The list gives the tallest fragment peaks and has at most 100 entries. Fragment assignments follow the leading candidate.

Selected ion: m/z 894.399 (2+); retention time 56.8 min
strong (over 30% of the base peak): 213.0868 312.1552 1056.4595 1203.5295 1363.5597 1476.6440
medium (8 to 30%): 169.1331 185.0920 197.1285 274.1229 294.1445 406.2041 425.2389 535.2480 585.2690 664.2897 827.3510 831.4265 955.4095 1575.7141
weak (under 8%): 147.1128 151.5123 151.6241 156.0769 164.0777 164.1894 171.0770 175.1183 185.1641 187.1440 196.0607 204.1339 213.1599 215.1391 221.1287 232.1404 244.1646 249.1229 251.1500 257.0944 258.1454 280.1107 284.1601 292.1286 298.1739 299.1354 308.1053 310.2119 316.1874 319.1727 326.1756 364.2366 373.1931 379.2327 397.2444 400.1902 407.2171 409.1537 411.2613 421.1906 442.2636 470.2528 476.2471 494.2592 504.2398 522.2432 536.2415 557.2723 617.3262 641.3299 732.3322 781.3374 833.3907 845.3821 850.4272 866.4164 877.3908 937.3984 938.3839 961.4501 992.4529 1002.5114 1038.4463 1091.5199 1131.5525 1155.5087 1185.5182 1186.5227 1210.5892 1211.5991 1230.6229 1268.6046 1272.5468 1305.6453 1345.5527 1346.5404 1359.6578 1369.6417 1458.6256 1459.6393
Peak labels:
ion	m/z
y1+ +R	175.1183
y2+ +G	232.1404
y3+ +S	319.1727
y4+ +S	406.2041
y5+ +E	535.2480
y6+ +E	664.2897
y7+ +Y	827.3510
y8+ +Q	955.4095
y9+ +T	1056.4595
y10+ +F	1203.5295
y11+ +C(+57.02)	1363.5597
y12+ +L	1476.6440
y13+ +V	1575.7141
b2+ +DP	213.0868
b3+ +V	312.1552
b4+ +L	425.2389
b5+ +C(+57.02)	585.2690
b6+ +F	732.3322
b7+ +T	833.3907
b8+ +Q	961.4501
y8-H2O+	937.3984
y8-NH3+	938.3839
y9-H2O+	1038.4463
y10-H2O+	1185.5182
y11-H2O+	1345.5527
y11-NH3+	1346.5404
y12-H2O+	1458.6256
b3-H2O+	294.1445
a2+	185.0920
a3+	284.1601
a4+	397.2444
a5+	557.2723
PV-CO internal	169.1331
VL-CO internal	185.1641
PV internal	197.1285
VL internal	213.1599
FT-CO internal	221.1287
FT internal	249.1229
LC(+57.02) internal	274.1229
C(+57.02)F-CO internal	280.1107
QY internal	292.1286
C(+57.02)F internal	308.1053
PVL internal	310.2119
VLC(+57.02) internal	373.1931
C(+57.02)FT internal	409.1537
LC(+57.02)F internal	421.1906
y10-H2O+ M+1	1186.5227
y12-H2O+ M+1	1459.6393
Ranked matches:
* DPVLC(+57.02)FTQYEESSGR	0.99
Modified residues: carbamidomethylation on C5 | Theoretical neutral mass: 1786.7832 Da | Intensity explained: 80% | Bond coverage: 13 of 14 | Taxon: Mus musculus | Residues whose order the peaks leave open: D1-P2

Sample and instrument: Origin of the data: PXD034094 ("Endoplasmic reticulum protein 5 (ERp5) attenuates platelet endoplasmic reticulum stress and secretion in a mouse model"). Sample organism: Mus musculus. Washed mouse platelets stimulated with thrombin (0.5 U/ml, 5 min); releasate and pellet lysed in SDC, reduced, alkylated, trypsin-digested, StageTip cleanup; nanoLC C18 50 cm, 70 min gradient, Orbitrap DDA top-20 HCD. Sample conditions: genotype: wild type; material: platelet releasate; treatment: thrombin 0.5 U/ml; time: 5 min; sex: male. The proteins underwent trypsin digestion. Mass spectrometer Q Exactive HF, fragmentation HCD.